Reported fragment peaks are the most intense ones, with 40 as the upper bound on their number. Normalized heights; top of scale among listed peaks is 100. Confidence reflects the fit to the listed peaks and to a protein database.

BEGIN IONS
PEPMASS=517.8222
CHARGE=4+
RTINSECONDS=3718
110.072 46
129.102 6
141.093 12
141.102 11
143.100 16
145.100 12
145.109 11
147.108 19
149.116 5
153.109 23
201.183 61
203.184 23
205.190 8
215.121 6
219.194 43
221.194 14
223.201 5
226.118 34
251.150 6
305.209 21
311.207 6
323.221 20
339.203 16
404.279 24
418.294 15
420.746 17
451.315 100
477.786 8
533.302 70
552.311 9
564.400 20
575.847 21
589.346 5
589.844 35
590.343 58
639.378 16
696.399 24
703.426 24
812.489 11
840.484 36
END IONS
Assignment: [+304.2054]-IGDLHPQIVNLLK[+304.2054] (99%)
Modifications: an iTRAQ 8-plex tag on the N-terminus and an iTRAQ 8-plex tag on K13
Molecular formula: C81[13C]14H162N24[15N]2O24
Calculated mass: 2067.2666 Da
Error: -3.3 ppm
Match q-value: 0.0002
Protein: Collagen alpha-3(VI) chain (COL6A3, P12111)
Residues: 1002-1014
Organism: Homo sapiens
Fragment matches:
451.315 → y1+
564.400 → y2+
418.294 → b1+
590.343 → b3+
703.426 → b4+
840.484 → b5+
420.746 → b5++
533.302 → b7++
589.844 → b8++
639.378 → b9++
696.399 → b10++
812.489 → a5+
226.118 → PQ internal
251.150 → LH internal
339.203 → PQI internal
552.311 → PQIVN internal
110.072 → imm(H)
305.209 → tag ion

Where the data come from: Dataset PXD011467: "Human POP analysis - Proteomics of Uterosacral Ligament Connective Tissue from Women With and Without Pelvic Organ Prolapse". The sample comes from Homo sapiens. Sample conditions: material: uterosacral ligament connective tissue. Enzymatic digestion was performed using trypsin. The experiment used Q Exactive as its mass spectrometer.